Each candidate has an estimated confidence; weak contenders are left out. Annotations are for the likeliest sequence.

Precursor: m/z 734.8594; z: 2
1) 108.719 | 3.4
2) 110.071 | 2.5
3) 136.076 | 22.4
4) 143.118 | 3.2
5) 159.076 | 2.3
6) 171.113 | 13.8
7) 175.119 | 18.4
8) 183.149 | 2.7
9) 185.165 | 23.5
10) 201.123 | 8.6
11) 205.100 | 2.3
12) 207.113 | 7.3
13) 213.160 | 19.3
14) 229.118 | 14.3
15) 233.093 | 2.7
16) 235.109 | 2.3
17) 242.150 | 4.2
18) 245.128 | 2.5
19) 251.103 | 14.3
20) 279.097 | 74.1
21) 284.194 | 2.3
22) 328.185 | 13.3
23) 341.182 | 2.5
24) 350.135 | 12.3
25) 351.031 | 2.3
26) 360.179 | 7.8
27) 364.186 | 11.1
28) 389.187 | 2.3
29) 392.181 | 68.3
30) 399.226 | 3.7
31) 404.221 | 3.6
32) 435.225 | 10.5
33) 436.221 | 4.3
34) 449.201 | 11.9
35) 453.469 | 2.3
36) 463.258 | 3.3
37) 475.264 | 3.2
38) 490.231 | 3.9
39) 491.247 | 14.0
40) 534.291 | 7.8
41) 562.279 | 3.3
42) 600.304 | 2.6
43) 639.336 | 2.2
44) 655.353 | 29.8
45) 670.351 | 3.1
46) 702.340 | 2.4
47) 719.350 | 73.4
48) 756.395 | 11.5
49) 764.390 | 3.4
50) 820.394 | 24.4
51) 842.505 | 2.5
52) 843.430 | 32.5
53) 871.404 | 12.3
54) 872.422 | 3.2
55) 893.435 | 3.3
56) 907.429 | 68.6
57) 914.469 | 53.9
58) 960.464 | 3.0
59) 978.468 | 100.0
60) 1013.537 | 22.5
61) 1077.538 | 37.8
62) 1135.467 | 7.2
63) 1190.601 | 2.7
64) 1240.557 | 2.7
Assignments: y9 978.468, b2 279.097, y6 719.350, y8 907.429, b3 392.181, y9-CH4SO 914.469, y10 1077.538, y8-CH4SO 843.430, y6-CH4SO 655.353, y7 820.394, internal IV-CO 185.165, y10-CH4SO 1013.537, Imm-Y 136.076, internal IV 213.160, y1 175.119, a2 251.103, internal DI 229.118, b4 491.247, internal VA 171.113, internal DIV 328.185, y7-CH4SO 756.395, a3 364.186, internal DI-CO 201.123, y6++ 360.179, a5 534.291, internal DIVA 399.226, y3 404.221, a4 463.258, b5 562.279, internal VA-CO 143.118, y4 475.264, y9-H2O 960.464, y11 1190.601, internal IVA 284.194, internal AS 159.076
Suggested sequence: YDIVASTPM[Oxidation]ATQR
Confidence in the match: firm, 99%
Calculated monoisotopic mass: 1467.7028 Da
Share of listed intensity explained: 87%
Cleavages seen: 9 of 12
Source protein: Malate dehydrogenase (Oxaloacetate-decarboxylating) (NADP(+)), Phosphate acetyltransferase (Pden_0848, A1B0B6)
Protein's organism: Paracoccus denitrificans
Observed mass: 1467.704 Da
Order taken from the database: Y1-D2, P8-M9, T11-Q12

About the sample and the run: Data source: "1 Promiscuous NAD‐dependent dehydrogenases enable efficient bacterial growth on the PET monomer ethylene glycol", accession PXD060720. The sample was taken from Paracoccus denitrificans SD1. Digestion protease: trypsin. Spectra from Orbitrap Exploris 480, fragmentation method HCD.